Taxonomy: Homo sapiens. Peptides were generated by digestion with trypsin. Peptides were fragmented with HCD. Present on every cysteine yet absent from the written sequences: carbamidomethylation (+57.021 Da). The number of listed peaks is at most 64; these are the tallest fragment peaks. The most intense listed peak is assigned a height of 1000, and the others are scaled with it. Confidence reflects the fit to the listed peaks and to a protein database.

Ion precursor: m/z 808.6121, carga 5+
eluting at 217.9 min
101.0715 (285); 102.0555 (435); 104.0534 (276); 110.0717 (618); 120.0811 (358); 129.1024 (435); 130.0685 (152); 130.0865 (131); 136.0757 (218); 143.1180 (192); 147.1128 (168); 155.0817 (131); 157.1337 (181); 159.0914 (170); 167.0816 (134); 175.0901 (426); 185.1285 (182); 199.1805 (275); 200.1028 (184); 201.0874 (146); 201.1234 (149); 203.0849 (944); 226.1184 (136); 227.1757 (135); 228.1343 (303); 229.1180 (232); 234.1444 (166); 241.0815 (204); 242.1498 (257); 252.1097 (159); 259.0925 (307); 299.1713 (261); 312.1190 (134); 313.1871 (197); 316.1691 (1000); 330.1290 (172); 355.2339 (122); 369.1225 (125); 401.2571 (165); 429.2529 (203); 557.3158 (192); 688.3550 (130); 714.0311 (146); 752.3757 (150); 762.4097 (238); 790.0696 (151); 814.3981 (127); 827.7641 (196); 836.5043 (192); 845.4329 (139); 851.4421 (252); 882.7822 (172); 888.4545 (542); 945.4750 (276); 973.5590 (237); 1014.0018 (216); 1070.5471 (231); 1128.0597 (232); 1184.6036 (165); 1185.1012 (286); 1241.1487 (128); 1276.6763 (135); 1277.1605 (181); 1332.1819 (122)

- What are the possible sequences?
  * MALIQMGSVEEAVQALIDLHNHDLGENHHLRVSFSK: 0.99

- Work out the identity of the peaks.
  y1 = 147.1128, y2 = 234.1444, y7 = 836.5043, y8 = 973.5590, y13++ = 762.4097, y15++ = 888.4545, y16++ = 945.4750, y17++ = 1014.0018, y18++ = 1070.5471, y18+++ = 714.0311, y19++ = 1128.0597, y19+++ = 752.3757, y20++ = 1184.6036, y20+++ = 790.0696, y21++ = 1241.1487, y21+++ = 827.7641, y22++ = 1276.6763, y22+++ = 851.4421, b2 = 203.0849, b3 = 316.1691, b4 = 429.2529, b5 = 557.3158, b6 = 688.3550, y1-H2O = 129.1024, y1-NH3 = 130.0865, y23-NH3++ = 1332.1819, b8-H2O = 814.3981, a2 = 175.0901, a4 = 401.2571, internal AL-CO = 157.1337, internal AL = 185.1285, internal LI-CO = 199.1805, internal QA = 200.1028, internal EA = 201.0874, internal VE-CO = 201.1234, internal LI = 227.1757, internal VQ = 228.1343, internal VE = 229.1180, internal EE-H2O = 241.0815, internal IQ = 242.1498, internal HN = 252.1097, internal EE = 259.0925, internal AVQ = 299.1713, internal EEA-H2O = 312.1190, internal QAL = 313.1871, internal EEA = 330.1290, internal LIQ = 355.2339, Q immonium = 101.0715, E immonium = 102.0555, M immonium = 104.0534, H immonium = 110.0717, F immonium = 120.0811, y20++ iso1 = 1185.1012

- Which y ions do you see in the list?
  y1, y2, y7, y8, y13, y15, y16, y17, y18, y19, y20, y21 and y22.

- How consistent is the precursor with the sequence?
  The m/z should be 808.6114 in theory, so the error is +0.9 ppm.